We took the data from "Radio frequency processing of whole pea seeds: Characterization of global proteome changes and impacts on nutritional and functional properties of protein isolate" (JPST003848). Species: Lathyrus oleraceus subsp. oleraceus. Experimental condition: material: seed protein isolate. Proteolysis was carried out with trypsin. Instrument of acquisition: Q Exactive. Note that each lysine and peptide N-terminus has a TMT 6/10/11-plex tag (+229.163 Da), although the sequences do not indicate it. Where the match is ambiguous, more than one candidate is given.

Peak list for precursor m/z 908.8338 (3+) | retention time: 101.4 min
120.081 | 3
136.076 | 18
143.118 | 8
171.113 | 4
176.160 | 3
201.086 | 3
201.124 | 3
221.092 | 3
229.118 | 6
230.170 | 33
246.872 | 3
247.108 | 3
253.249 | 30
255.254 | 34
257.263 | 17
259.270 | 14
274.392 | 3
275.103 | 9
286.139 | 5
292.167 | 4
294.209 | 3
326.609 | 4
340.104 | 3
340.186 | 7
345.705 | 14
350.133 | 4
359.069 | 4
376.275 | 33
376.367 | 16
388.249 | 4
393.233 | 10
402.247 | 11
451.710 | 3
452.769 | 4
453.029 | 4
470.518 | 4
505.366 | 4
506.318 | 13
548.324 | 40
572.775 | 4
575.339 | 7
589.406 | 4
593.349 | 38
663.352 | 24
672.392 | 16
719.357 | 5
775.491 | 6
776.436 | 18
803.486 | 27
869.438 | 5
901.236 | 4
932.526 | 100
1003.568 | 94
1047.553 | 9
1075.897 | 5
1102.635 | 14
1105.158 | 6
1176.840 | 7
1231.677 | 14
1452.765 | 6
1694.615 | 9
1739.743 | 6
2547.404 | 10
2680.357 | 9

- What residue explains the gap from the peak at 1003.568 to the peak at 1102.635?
  Measured gap 99.067 versus residue mass 99.068: a match to valine (V).

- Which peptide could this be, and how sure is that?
  YLSPIEAVEYGIIDGVIDGDK (0.99)

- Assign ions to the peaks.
  932.526 -> b6, 1003.568 -> b7, 548.324 -> y3, 593.349 -> b3, 376.275 -> y1, 230.170 -> intact tag, 803.486 -> b5, 663.352 -> y4, 776.436 -> y5, 136.076 -> immonium Y, 672.392 -> b4-H2O, 1231.677 -> b9, 1102.635 -> b8, 506.318 -> b2, 393.233 -> b1, 1047.553 -> y8, 143.118 -> int. AV-CO, 340.186 -> int. PIE, 575.339 -> b3-H2O, 229.118 -> int. VE, 775.491 -> a5, 286.139 -> int. IDG, 350.133 -> int. EYG, 171.113 -> int. AV, 201.086 -> int. EA, 221.092 -> int. YG, 201.124 -> int. LS

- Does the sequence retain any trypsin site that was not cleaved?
  Missed sites: 0.

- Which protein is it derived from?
  ATP-dependent Clp protease proteolytic subunit (KIW84_024125, A0A9D4YKP0, Pisum sativum), residues 243 to 263.

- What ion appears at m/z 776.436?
  It is y5 at m/z 776.436: the last 5 residues (IDGDK), charge 1+.

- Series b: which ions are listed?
  b1, b2, b3, b5, b6, b7, b8 and b9.